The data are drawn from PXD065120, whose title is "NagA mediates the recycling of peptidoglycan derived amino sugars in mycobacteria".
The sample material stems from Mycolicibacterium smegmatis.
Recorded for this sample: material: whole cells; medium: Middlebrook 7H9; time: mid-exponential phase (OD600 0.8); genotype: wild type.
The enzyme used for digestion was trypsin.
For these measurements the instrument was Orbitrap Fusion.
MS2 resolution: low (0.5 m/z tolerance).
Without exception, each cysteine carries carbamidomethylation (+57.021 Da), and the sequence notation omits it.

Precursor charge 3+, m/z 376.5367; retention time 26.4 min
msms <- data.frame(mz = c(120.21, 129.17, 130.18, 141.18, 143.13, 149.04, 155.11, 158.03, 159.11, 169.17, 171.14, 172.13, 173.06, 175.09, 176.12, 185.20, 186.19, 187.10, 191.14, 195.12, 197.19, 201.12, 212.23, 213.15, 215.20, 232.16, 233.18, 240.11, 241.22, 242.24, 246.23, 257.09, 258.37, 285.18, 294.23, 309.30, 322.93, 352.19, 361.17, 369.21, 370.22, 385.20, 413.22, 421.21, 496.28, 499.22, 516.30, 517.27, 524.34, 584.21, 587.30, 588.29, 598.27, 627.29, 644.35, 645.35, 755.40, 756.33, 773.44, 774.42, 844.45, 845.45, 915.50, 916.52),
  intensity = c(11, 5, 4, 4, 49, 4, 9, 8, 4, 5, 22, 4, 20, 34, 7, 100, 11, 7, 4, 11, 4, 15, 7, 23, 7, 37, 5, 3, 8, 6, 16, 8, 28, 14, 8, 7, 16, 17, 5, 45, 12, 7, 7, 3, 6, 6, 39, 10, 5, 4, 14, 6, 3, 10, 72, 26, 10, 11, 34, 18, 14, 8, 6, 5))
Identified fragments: [(175.09, "y(1) +R"), (232.16, "y(2) +G"), (369.21, "y(3) +H"), (516.30, "y(4) +F"), (587.30, "y(5) +A"), (294.23, "y(5)++"), (644.35, "y(6) +G"), (322.93, "y(6)++"), (773.44, "y(7) +E"), (844.45, "y(8) +A"), (915.50, "y(9) +A"), (213.15, "b(2) +IV"), (352.19, "y(3)-NH3"), (627.29, "y(6)-NH3"), (755.40, "y(7)-H2O"), (756.33, "y(7)-NH3"), (195.12, "b(2)-H2O"), (185.20, "a(2)"), (120.21, "imm(F)"), (370.22, "y(3) 13C"), (517.27, "y(4) 13C"), (588.29, "y(5) 13C"), (645.35, "y(6) 13C"), (774.42, "y(7) 13C"), (845.45, "y(8) 13C")]
Top candidate: IVAAEGAFHGR
Estimated probability: 0.99
Modified residues: none
Molecular formula: C50H78N16O14
Intensity explained: 63%
Bonds covered: 9 of 10
Protein's organism: Mycolicibacterium smegmatis
Precursor neutral mass: 1126.588 Da
Order taken from the database: I1-V2